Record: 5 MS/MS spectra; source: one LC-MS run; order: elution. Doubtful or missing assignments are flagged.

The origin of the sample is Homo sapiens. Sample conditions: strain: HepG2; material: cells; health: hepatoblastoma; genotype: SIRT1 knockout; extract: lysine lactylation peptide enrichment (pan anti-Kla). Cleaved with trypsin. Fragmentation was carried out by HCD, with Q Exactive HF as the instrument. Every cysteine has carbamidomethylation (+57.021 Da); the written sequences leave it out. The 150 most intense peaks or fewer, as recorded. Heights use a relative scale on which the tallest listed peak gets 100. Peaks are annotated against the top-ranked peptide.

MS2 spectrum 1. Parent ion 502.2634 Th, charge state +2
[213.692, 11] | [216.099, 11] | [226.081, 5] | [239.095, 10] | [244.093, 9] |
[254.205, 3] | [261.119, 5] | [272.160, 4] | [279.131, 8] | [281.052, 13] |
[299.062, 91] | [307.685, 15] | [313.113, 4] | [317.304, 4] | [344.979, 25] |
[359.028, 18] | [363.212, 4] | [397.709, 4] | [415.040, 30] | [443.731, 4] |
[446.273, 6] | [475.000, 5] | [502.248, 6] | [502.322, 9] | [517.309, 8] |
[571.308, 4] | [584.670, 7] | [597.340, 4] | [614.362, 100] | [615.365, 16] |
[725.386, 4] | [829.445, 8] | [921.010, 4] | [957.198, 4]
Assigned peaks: y3 +AK[Lactyl]R at 446.273; y4 +A at 517.309; y5 +P at 614.362; y5 2+ at 307.685; y5-NH3 at 597.340; b3-H2O at 244.093; y5 13C at 615.365
Interpretation: SSSQPAAK[Lactyl]R
Assignment confidence: 90%
Error: +2.8 ppm
From protein: Metastasis-associated protein MTA2 (MTA2, O94776)
Residues: 585-593

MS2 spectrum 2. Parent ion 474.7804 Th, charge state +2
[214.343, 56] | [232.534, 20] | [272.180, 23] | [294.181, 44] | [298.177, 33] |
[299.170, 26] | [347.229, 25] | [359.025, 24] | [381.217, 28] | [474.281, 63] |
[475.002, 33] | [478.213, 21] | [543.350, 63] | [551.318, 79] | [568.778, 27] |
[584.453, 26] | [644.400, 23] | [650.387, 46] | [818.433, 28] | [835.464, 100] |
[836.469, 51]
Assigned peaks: y2 +FK at 294.181; y4 +GK[Lactyl] at 551.318; y5 +V at 650.387; y7 +GQ at 835.464; b3 +IGQ at 299.170; y7-NH3 at 818.433; b4-NH3 at 381.217; y7 13C at 836.469
Interpretation: IGQVGK[Lactyl]FK
Assignment confidence: 90%
Error: +2.3 ppm
From protein: 40S small subunit processome assembly factor 1 (FSAF1, Q8NDD1)
Residues: 265-272

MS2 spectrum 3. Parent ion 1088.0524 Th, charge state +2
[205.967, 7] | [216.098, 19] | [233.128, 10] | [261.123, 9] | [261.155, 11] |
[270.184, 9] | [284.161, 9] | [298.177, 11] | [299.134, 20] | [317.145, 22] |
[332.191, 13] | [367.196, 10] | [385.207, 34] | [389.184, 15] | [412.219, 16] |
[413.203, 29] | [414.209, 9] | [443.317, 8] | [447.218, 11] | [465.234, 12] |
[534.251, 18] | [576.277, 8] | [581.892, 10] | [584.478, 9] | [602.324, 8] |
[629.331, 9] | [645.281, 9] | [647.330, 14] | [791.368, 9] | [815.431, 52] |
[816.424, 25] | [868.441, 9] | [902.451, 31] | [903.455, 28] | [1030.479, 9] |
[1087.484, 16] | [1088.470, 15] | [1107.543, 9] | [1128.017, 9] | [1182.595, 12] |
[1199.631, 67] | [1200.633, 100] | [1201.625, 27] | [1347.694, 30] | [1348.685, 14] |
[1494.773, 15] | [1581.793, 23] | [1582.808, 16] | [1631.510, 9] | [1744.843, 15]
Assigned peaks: y2 +NK at 261.155; y3 +A at 332.191; y4 +D at 447.218; y5 +S at 534.251; y6 +L at 647.330; y8 +PA at 815.431; y9 +S at 902.451; y11 +PK[Lactyl] at 1199.631; b2 +QS at 216.098; b3 +T at 317.145; y6-H2O at 629.331; y11-NH3 at 1182.595; b3-H2O at 299.134; b4-H2O at 412.219; b4-NH3 at 413.203; PK[Lactyl] internal at 298.177; PK[Lactyl]S-H2O internal at 367.196; PK[Lactyl]S internal at 385.207; STLY internal at 465.234; b4-NH3 13C at 414.209; y9 13C at 903.455; y11 13C at 1200.633
Interpretation: QSTLYSFFPK[Lactyl]SPALSDANK as its M+2 isotope
Assignment confidence: 90%
From protein: DNA mismatch repair protein Msh6 (MSH6, P52701)
Residues: 4-22

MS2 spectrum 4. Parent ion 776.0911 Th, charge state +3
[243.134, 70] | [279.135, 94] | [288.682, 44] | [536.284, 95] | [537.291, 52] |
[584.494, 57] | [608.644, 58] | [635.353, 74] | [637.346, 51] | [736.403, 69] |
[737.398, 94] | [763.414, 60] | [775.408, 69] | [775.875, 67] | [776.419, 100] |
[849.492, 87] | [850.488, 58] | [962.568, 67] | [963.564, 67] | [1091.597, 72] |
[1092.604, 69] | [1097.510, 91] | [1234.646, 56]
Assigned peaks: y4 at 536.284; y5 +V at 635.353; y6 +Q at 763.414; b6 at 736.403; b7 +L at 849.492; b8 +L at 962.568; b9 +E at 1091.597; LE internal at 243.134; y4 13C at 537.291; b7 13C at 850.488; b8 13C at 963.564; b9 13C at 1092.604
Interpretation: LHEK[Lactyl]GVLLEIEDLQVNQFK as its M+2 isotope
Assignment confidence: 40%

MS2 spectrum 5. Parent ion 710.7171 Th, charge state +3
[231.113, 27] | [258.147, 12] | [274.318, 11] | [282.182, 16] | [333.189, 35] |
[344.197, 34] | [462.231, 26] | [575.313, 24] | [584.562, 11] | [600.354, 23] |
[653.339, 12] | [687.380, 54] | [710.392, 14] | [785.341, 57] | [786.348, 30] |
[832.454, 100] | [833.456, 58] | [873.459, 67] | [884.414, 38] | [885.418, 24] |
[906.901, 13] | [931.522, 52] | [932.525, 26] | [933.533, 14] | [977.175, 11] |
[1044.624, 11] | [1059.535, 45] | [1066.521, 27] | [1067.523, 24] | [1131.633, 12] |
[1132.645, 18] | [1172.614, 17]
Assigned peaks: y3 +GTR at 333.189; y4 +E at 462.231; y5 +L at 575.313; y7 +GK[Lactyl] at 832.454; y8 +V at 931.522; y10 +SL at 1131.633; b7 at 785.341; b8 +V at 884.414; b10-H2O at 1066.521; GK[Lactyl] internal at 258.147; b7 13C at 786.348; y7 13C at 833.456; b8 13C at 885.418; y8 13C at 932.525; y8 13C2 at 933.533; b10-H2O 13C at 1067.523; y10 13C at 1132.645
Interpretation: RDEPTGEVLSLVGK[Lactyl]LEGTR as its M+2 isotope
Assignment confidence: 90%
From protein: U5 small nuclear ribonucleoprotein 200 kDa helicase (SNRNP200, O75643)
Residues: 33-51